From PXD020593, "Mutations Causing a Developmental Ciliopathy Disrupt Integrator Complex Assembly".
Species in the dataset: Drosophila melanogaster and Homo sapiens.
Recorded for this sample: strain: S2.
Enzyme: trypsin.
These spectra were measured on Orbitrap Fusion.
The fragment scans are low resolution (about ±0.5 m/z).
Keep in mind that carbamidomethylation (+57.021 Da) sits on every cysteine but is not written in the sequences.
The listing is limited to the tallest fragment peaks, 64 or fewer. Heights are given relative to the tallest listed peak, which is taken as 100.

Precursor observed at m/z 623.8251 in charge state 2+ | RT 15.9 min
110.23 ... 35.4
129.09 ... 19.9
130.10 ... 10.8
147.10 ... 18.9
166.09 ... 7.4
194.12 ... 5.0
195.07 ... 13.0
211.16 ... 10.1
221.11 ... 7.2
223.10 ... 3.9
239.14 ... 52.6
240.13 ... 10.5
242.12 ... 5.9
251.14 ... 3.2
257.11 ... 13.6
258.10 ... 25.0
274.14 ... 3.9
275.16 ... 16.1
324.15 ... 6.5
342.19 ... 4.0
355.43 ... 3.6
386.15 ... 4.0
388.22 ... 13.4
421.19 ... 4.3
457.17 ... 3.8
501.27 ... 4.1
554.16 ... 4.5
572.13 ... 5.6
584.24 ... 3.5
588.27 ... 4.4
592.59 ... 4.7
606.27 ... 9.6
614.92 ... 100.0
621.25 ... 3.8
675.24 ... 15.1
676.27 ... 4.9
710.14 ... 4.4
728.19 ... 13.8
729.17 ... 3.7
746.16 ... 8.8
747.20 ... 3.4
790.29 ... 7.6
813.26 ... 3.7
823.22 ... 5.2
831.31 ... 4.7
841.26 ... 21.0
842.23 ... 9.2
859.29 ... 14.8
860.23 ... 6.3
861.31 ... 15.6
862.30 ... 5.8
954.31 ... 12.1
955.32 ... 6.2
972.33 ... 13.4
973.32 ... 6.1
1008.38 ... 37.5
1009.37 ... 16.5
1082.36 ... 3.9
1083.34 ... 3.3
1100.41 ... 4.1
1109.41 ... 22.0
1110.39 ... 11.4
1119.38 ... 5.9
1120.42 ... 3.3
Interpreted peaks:
147.10,y1
211.16,a2
221.11,b2-H2O
239.14,b2
257.11,y2-H2O
258.10,y2-NH3
275.16,y2
386.15,b3
388.22,y3
457.17,b4
501.27,y4
554.16,b5-H2O
572.13,b5
588.27,y5
614.92,precursor-H2O^2
675.24,y6
676.27,y6 iso1
728.19,b7-H2O
729.17,b7-H2O iso1
746.16,b7
747.20,b7 iso1
790.29,y7
831.31,a8
841.26,b8-H2O
842.23,b8-H2O iso1
859.29,b8
860.23,b8 iso1
861.31,y8
862.30,y8 iso1
954.31,b9-H2O
955.32,b9-H2O iso1
972.33,b9
973.32,b9 iso1
1008.38,y9
1009.37,y9 iso1
1082.36,b10-H2O
1100.41,b10
1109.41,y10
1110.39,y10 iso1
Hits:
* HTFADSSLLQK (confidence 99%)
Modified residues: none; Elemental formula: C55H87N15O18; Calculated mass: 1245.6354 Da; Precursor error: +0.2 ppm; Intensity explained: 75%; Source protein: Integrator complex subunit 1 (IntS1, Q9W1C5); Residues: 1378-1388; Species: Drosophila melanogaster; Measured neutral mass: 1245.636 Da; Order not shown by the fragments: none